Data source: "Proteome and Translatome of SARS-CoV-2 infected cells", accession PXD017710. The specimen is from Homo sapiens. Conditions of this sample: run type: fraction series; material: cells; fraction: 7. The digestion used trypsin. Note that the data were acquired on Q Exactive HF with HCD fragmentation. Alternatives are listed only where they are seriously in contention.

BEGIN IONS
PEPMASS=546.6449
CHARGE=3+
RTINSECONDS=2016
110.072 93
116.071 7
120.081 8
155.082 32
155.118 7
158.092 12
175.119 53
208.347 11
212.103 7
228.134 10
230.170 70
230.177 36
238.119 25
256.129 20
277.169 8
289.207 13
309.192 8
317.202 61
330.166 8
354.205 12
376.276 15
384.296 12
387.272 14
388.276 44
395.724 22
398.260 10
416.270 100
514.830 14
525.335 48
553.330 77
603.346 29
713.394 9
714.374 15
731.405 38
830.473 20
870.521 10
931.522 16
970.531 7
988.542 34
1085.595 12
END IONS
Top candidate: (+229.16)-SVHPGTVQSELVR, 99%
Mods: a TMT 6/10/11-plex tag on the N-terminus; Chemical formula: C68[13C]4H121N20[15N]O22; Monoisotopic mass: 1636.9100 Da; Error: +1.8 ppm; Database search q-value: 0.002; Protein: Retinol dehydrogenase 11 (RDH11, Q8TC12); Residues: 229-241; Precursor neutral mass: 1636.913 Da; Specificity: one end was not made by the enzyme; Stretches of unproven order: S9-E10, L11-V12
Peak labels: y1 +R (175.119), y3 +LV (387.272), y5 +SE (603.346), y6 +Q (731.405), y7 +V (830.473), y8 +T (931.522), y9 +G (988.542), y10 +P (1085.595), b1 +(+229.16)-S (317.202), b2 +V (416.270), b3 +H (553.330), b3++ (277.169), b5++ +PG (354.205), y1-NH3 (158.092), y6-H2O (713.394), y6-NH3 (714.374), y9-H2O (970.531), b2-H2O (398.260), b6-H2O++ (395.724), a1 (289.207), a2 (388.276), a3 (525.335), internal PG (155.082), internal VQ (228.134), internal PGT-H2O (238.119), internal PGT (256.129), internal SEL (330.166), immonium H (110.072), whole tag (230.170)